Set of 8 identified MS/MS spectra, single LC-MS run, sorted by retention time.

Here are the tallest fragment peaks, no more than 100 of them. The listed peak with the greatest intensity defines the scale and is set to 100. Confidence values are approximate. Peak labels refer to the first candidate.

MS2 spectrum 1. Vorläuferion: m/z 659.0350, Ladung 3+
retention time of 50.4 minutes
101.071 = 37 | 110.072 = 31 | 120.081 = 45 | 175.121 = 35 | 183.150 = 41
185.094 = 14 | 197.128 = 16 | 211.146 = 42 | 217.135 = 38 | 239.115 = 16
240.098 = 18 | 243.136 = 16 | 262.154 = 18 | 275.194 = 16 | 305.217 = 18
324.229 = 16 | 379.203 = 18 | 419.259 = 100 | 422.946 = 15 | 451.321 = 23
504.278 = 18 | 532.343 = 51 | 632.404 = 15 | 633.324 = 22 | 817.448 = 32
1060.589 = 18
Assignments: 175.12 (y1), 262.15 (y2), 504.28 (y4), 633.32 (y5), 817.45 (y7), 419.26 (b1), 532.34 (b2), 632.40 (a3), 101.07 (Q immonium), 305.22 (whole tag)
Top hit: (tmtpro)-NLQQQLEALELESR
ID confidence: very high, 99%

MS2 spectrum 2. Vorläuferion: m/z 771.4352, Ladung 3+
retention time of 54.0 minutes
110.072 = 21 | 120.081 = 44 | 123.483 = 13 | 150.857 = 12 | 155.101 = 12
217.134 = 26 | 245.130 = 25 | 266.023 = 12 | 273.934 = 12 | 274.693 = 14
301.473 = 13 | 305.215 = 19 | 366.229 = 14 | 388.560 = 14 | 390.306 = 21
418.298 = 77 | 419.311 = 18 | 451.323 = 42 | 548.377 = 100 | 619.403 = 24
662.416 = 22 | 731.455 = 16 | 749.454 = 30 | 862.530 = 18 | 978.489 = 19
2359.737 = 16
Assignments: 451.32 (y1), 548.38 (y2), 274.69 (y2++), 619.40 (y3), 418.30 (b1), 662.42 (b3), 749.45 (b4), 862.53 (b5), 731.46 (b4-H2O), 390.31 (a1), 217.13 (internal PF-CO), 245.13 (internal PF), 120.08 (F immonium), 305.22 (whole tag)
Top hit: (tmtpro)-LPFSLEENGGTPFAPK(tmtpro)
ID confidence: high, 90%

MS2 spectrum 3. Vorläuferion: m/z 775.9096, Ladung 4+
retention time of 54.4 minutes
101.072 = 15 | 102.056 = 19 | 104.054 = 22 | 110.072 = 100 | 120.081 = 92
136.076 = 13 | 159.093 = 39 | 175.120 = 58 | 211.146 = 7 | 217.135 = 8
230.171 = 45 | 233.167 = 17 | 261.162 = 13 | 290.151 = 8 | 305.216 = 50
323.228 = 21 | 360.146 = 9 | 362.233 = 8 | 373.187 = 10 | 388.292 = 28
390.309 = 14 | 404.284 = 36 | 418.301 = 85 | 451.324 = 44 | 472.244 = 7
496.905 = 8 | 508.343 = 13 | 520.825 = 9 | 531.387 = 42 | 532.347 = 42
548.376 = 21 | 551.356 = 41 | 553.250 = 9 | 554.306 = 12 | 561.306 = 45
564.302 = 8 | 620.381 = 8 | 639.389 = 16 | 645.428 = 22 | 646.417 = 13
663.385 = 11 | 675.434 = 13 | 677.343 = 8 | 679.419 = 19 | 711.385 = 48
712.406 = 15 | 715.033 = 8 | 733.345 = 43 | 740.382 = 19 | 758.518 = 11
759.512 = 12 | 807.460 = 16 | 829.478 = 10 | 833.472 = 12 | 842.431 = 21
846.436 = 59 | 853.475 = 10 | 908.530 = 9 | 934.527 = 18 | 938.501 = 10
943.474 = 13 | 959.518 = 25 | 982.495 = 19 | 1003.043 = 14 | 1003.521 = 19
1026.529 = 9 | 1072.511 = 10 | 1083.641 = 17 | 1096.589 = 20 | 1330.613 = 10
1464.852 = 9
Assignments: 175.12 (y1), 290.15 (y2), 561.31 (y5), 733.35 (y7), 846.44 (y8), 959.52 (y9), 1096.59 (y10), 829.48 (y12++), 404.28 (b1), 551.36 (b2), 711.39 (b3), 842.43 (b4), 943.47 (b5), 1072.51 (b6), 1330.61 (b8), 938.50 (b10++), 102.06 (E immonium), 104.05 (M immonium), 110.07 (H immonium), 120.08 (F immonium), 305.22 (whole tag)
Top hit: (tmtpro)-VFC(cam)MTEEELK(tmtpro)EHLLGDSAIDR
ID confidence: very high, 99%

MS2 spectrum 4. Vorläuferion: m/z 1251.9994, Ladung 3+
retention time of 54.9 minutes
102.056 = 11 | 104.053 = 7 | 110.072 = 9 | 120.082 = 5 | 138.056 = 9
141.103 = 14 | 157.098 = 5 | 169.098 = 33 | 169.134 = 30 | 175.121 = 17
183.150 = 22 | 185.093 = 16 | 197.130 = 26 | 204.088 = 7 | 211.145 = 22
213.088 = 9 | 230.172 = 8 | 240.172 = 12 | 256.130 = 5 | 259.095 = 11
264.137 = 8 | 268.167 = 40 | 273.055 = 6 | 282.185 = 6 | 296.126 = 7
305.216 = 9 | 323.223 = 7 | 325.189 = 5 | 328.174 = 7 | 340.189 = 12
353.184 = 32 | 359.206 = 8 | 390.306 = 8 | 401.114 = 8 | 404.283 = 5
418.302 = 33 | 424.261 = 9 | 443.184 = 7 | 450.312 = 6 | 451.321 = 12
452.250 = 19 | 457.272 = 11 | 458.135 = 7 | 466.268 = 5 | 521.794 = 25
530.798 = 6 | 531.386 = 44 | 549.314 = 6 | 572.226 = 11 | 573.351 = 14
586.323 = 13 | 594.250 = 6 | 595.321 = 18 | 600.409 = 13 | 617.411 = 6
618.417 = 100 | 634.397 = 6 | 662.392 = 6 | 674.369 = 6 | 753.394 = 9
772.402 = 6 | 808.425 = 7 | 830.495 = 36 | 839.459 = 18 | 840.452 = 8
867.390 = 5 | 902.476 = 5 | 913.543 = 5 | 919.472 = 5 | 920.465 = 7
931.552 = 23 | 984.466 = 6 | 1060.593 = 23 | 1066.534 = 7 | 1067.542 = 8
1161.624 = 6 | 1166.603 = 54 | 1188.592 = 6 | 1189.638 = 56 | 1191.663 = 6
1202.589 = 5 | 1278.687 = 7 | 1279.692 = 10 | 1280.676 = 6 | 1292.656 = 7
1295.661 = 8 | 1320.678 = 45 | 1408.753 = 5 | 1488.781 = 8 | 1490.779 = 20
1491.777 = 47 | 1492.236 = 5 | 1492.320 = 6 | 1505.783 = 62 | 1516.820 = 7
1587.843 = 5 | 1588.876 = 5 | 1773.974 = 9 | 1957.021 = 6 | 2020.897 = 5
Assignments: 175.12 (y1), 573.35 (y4), 839.46 (y6), 1166.60 (y9), 1295.66 (y10), 1408.75 (y11), 1505.78 (y12), 753.39 (y12++), 1957.02 (y17), 418.30 (b1), 531.39 (b2), 618.42 (b3), 830.50 (b5), 931.55 (b6), 1060.59 (b7), 1189.64 (b8), 1320.68 (b9), 1516.82 (b11), 1587.84 (b12), 1488.78 (y12-NH3), 600.41 (b3-H2O), 913.54 (b6-H2O), 390.31 (a1), 141.10 (internal AP-CO), 157.10 (internal SP-CO), 169.10 (internal AP), 169.13 (internal PV-CO), 183.15 (internal PL-CO), 185.09 (internal SP), 197.13 (internal PV), 211.15 (internal PL), 213.09 (internal PD), 256.13 (internal SPA), 259.10 (internal EE), 268.17 (internal PVA), 282.19 (internal APL), 328.17 (internal MPV), 340.19 (internal PLE), 353.18 (internal PSPA), 443.18 (internal PDTE), 572.23 (internal PDTEE), 102.06 (E immonium), 104.05 (M immonium), 110.07 (H immonium), 305.22 (whole tag)
Top hit: (tmtpro)-LLSPDTEEMPVAPLPSPAVPLEPTEHEWLVR
ID confidence: very high, 99%

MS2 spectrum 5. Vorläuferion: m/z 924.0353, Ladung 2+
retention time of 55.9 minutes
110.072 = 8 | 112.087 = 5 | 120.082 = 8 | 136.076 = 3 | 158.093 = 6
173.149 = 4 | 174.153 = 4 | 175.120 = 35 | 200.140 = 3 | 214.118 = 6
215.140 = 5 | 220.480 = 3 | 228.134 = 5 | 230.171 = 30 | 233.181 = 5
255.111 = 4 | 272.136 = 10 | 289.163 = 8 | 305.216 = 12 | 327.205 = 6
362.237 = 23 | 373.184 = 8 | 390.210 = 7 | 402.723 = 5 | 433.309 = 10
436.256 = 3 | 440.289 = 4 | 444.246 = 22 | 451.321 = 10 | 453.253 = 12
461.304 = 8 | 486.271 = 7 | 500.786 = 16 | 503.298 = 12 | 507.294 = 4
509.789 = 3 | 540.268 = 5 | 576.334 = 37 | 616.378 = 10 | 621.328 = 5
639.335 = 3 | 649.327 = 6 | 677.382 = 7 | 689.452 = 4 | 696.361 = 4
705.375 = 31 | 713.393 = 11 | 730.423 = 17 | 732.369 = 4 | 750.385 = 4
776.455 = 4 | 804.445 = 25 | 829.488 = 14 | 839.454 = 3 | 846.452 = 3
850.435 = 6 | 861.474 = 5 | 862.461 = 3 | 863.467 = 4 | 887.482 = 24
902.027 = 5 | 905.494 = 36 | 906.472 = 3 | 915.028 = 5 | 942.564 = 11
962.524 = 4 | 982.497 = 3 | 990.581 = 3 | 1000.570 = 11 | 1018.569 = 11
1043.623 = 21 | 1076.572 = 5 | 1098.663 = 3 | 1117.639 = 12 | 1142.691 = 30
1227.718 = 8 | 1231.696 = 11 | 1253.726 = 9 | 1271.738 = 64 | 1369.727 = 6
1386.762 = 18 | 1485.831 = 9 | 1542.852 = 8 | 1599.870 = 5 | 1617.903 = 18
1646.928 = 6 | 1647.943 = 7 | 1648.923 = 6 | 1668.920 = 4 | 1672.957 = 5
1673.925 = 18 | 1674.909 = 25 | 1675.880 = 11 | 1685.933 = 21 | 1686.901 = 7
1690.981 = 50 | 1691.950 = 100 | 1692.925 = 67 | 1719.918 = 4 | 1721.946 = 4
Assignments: 175.12 (y1), 289.16 (y2), 390.21 (y3), 503.30 (y4), 616.38 (y5), 730.42 (y6), 829.49 (y7), 942.56 (y8), 1043.62 (y9), 1142.69 (y10), 1271.74 (y11), 1386.76 (y12), 1485.83 (y13), 362.24 (b1), 461.30 (b2), 576.33 (b3), 705.38 (b4), 804.45 (b5), 905.49 (b6), 1018.57 (b7), 1117.64 (b8), 1231.70 (b9), 1672.96 (b13), 158.09 (y1-NH3), 272.14 (y2-NH3), 373.18 (y3-NH3), 486.27 (y4-NH3), 713.39 (y6-NH3), 1253.73 (y11-H2O), 1369.73 (y12-NH3), 887.48 (b6-H2O), 1000.57 (b7-H2O), 433.31 (a2), 677.38 (a4), 776.46 (a5), 990.58 (a7), 915.03 (p-H2O++), 200.14 (internal NI-CO), 214.12 (internal VN), 215.14 (internal TI), 228.13 (internal NI), 327.21 (internal IVN), 440.29 (internal IVNI), 112.09 (R-NH3 immonium), 305.22 (whole tag)
Top hit: (tmtpro)-GVDEVTIVNILTNR
ID confidence: very high, 99%

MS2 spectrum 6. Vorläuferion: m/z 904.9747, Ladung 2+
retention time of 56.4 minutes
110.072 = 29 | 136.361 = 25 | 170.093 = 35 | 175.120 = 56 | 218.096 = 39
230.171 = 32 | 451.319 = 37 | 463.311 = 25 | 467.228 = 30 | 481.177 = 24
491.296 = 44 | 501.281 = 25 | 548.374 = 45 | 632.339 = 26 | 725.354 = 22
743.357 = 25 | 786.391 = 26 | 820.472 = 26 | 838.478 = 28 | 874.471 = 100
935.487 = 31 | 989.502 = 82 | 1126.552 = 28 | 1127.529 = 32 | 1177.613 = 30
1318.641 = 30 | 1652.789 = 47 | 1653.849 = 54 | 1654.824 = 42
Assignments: 175.12 (y1), 632.34 (y5), 874.47 (y7), 989.50 (y8), 1318.64 (y11), 491.30 (b1), 935.49 (b5), 1177.61 (b7)
Top hit: (tmtpro)-WTIDDIEQSLER
ID confidence: high, 90%

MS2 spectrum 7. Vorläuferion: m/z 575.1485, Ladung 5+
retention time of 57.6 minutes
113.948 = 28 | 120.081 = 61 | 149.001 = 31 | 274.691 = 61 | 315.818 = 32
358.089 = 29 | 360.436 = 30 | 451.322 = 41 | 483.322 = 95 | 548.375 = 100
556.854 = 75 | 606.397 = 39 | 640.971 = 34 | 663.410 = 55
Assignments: 451.32 (y1), 548.38 (y2), 274.69 (y2++), 483.32 (b3++), 556.85 (b4++), 663.41 (b6++), 120.08 (F immonium)
Top hit: (tmtpro)-K(tmtpro)IDFVNVSSQLLEELPK(tmtpro)
ID confidence: high, 90%

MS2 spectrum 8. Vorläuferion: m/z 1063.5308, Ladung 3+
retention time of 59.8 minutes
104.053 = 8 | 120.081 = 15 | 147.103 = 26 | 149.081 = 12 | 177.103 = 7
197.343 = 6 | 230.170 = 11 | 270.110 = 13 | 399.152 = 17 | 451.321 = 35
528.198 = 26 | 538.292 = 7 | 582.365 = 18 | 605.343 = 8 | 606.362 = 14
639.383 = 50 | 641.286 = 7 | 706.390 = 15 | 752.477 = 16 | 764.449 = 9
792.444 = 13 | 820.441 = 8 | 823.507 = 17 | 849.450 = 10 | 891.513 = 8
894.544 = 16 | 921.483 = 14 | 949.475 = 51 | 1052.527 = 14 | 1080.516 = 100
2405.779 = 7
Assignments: 451.32 (y1), 582.37 (y2), 639.38 (y3), 752.48 (y4), 823.51 (y5), 894.54 (y6), 605.34 (b2), 706.39 (b3), 820.44 (b4), 949.48 (b5), 1080.52 (b6), 921.48 (a5), 1052.53 (a6), 270.11 (internal PGD), 399.15 (internal PGDE), 528.20 (internal PGDEE), 641.29 (internal PGDEEL), 104.05 (M immonium), 120.08 (F immonium)
Top hit: (tmtpro)-NWTNEMPGDEELGFEAAVAALGMK(tmtpro)
ID confidence: high, 90%

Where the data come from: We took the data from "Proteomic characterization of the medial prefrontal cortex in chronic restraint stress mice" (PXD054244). Origin (species): Mus musculus. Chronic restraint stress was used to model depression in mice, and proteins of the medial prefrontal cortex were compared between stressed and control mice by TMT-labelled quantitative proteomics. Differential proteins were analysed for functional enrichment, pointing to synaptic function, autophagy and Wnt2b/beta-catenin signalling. Proteolytic enzyme: trypsin. Measurements were performed with Orbitrap Fusion Lumos as the instrument.